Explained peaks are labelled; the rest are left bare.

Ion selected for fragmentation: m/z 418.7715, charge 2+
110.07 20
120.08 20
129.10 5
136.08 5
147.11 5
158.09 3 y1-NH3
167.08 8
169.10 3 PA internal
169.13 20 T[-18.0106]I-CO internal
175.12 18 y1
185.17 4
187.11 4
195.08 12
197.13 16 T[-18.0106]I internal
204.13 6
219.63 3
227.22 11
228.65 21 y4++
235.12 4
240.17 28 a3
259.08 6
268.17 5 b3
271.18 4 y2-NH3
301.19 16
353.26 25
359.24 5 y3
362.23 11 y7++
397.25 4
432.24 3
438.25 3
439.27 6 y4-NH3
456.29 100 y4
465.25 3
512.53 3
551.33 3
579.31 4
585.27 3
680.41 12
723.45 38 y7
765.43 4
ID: IAT[-18.0106]IPALR (confidence 85%)
Monoisotopic mass: 835.5280 Da | Error: +0.6 ppm | Explained intensity: 59% | Bonds covered: 5 of 7 | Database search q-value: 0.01 | Taxon: Danio rerio | Measured neutral mass: 835.528 Da

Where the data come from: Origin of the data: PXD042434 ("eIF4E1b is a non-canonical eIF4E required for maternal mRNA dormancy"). Sample origin: Danio rerio. For digestion, trypsin was used. Fragmentation was carried out by HCD.